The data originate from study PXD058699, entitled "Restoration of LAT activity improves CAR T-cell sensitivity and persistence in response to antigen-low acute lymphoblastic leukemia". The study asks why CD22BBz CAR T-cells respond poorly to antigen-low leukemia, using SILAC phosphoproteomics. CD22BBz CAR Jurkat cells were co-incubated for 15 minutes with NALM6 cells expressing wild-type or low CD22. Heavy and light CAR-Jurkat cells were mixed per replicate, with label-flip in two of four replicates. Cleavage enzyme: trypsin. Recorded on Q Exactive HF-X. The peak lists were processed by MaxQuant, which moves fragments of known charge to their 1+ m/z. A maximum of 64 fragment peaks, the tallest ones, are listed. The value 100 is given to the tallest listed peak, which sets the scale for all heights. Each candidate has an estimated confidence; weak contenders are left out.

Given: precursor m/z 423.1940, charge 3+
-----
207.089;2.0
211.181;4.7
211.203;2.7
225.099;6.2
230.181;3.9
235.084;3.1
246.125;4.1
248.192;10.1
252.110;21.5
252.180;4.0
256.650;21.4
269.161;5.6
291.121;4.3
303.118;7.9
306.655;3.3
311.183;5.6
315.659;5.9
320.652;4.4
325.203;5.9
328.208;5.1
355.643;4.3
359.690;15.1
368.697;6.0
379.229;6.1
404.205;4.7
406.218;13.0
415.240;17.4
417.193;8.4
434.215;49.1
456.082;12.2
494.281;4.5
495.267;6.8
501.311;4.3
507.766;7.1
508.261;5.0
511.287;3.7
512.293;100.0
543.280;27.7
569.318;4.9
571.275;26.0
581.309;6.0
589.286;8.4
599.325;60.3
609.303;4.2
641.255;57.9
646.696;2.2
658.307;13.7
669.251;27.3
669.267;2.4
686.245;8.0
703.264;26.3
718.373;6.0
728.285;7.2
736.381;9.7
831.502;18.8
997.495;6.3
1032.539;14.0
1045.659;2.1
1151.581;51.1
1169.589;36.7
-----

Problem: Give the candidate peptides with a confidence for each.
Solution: HNS[Phospho]IHSPSFR[Label:13C(6)] [99%]

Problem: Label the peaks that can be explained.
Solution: 207.09 [int HS-H2O]; 225.10 [int HS]; 235.08 [b2-NH3]; 252.11 [b2]; 256.65 [y4++]; 311.18 [y2-NH3]; 328.21 [y2]; 359.69 [y6-H2O++]; 368.70 [y6++]; 415.24 [y3]; 417.19 [p-H2O+++]; 434.22 [b4-H3PO4]; 494.28 [y4-H2O]; 495.27 [y4-NH3]; 512.29 [y4]; 571.28 [b5-H3PO4]; 581.31 [y5-H2O]; 599.33 [y5]; 641.26 [a5]; 658.31 [b6-H3PO4]; 669.25 [b5]; 718.37 [y6-H2O]; 736.38 [y6]; 1032.54 [y9-H3PO4]

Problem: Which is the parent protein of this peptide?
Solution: Thrombospondin type-1 domain-containing protein 1 (THSD1, Q9NS62), residues 451 to 460.

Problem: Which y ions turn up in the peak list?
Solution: y2, y3, y4, y5 and y6.

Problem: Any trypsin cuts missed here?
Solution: None.